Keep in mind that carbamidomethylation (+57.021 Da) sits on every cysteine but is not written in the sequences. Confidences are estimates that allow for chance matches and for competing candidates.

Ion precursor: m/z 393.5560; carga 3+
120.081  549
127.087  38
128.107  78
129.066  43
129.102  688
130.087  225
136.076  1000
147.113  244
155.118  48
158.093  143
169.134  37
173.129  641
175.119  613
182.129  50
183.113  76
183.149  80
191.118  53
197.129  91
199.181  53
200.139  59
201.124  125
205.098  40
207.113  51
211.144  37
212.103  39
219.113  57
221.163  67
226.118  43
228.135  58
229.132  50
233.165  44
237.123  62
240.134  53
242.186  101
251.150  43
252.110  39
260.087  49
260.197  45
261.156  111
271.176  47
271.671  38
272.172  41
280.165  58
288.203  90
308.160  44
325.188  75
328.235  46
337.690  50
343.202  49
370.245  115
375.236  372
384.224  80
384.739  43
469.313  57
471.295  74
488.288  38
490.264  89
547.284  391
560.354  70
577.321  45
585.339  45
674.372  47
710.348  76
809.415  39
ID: LKQVYGDSLR
Chance of being right: 99%
Chemical formula: C52H87N15O16
Theoretical neutral mass: 1177.6455 Da
Error: +0.5 ppm
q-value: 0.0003
Protein: RNA polymerase sigma factor RpoD (rpoD, Q73N10)
Position in protein: 212-221
Taxon: Treponema denticola
Neutral mass: 1177.646 Da
Peak assignments: 175.119 = y1, 288.203 = y2, 375.236 = y3, 490.264 = y4, 547.284 = y5, 710.348 = y6, 809.415 = y7, 242.186 = b2, 370.245 = b3, 469.313 = b4, 158.093 = y1-NH3, 271.176 = y2-NH3, 237.123 = y4-NH3++, 260.087 = int. GDS, 136.076 = immonium Y

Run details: Sample species: Treponema denticola ATCC 35405. Conditions of this sample: strain: ATCC 35405. Digestion of the proteins employed trypsin. The mass spectrometer used was Q Exactive, with HCD as the fragmentation method.